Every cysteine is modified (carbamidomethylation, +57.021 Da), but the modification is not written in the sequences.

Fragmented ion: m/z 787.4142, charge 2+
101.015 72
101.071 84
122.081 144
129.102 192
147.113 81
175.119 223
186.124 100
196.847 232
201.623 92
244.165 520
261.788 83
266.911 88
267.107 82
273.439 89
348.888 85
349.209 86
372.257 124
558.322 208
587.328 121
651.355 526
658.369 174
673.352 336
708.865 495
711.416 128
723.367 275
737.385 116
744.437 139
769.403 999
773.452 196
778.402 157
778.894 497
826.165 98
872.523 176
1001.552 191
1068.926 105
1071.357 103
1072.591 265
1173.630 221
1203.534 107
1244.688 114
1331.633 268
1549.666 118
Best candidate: TGNGATAEVSKGEKPK
Confidence: very high
Modifications: none; Molecular formula: C65H112N20O25; Theoretical neutral mass: 1572.8107 Da; Mass error: +2.0 ppm; Matched intensity: 42%; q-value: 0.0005; Protein match: Protein translocase subunit SecA (Mp_5g09750, A0AAF6BGP6); Residues: 1030-1045; Species: Marchantia polymorpha; Neutral mass: 1572.814 Da
Peak annotations: [(129.102, "y1-H2O"), (147.113, "y1"), (244.165, "y2"), (372.257, "y3"), (558.322, "y5"), (587.328, "y11++"), (651.355, "y13++"), (773.452, "y7"), (778.402, "p-H2O++"), (778.894, "p-NH3++"), (872.523, "y8"), (1001.552, "y9"), (1072.591, "y10"), (1173.630, "y11"), (1244.688, "y12")]

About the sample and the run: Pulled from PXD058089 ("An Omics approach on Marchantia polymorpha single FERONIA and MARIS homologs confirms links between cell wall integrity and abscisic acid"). Material from Marchantia polymorpha was analysed. Proteins were digested with trypsin. Spectra from Q Exactive Plus, fragmentation method HCD.